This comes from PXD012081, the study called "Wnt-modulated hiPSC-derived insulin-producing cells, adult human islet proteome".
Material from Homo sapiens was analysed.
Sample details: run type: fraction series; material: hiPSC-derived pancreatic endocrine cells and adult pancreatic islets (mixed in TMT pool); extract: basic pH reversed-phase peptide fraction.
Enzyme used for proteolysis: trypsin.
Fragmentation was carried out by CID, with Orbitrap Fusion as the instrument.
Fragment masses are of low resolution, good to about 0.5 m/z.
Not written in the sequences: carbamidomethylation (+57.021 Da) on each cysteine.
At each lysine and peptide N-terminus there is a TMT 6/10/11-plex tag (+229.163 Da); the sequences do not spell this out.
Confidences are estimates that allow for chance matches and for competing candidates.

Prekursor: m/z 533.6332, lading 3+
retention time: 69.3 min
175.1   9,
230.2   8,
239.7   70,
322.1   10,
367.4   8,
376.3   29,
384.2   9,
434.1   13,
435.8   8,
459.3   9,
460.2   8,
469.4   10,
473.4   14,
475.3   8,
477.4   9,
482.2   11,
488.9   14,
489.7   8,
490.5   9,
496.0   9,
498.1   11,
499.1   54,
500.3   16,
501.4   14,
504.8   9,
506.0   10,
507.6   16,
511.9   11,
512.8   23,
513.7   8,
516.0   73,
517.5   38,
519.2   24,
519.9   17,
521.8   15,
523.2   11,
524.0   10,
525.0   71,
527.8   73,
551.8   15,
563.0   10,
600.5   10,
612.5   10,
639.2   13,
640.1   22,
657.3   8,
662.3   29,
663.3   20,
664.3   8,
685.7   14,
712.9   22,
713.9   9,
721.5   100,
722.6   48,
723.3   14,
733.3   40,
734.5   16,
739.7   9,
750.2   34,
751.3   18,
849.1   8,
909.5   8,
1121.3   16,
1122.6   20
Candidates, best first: {"GIVYAVSSDRFR": "99%"}
Formula: C69[13C]4H116N19[15N]O20
Monoisotopic mass: 1597.8779 Da
Mass error: -0.1 ppm
Cleavages seen: 9 of 11
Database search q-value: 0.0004
Protein's organism: Homo sapiens
Marked peaks: 175.1 = y1; 239.7 = y3^2; 322.1 = y2; 384.2 = y6^2; 434.1 = y7^2; 469.4 = y8^2; 499.1 = b3; 527.8 = prec-H2O^3; 600.5 = y10^2; 639.2 = b10^2; 657.3 = y11^2; 662.3 = b4; 712.9 = b11^2; 733.3 = b5; 734.5 = b5 isotope; 1121.3 = b9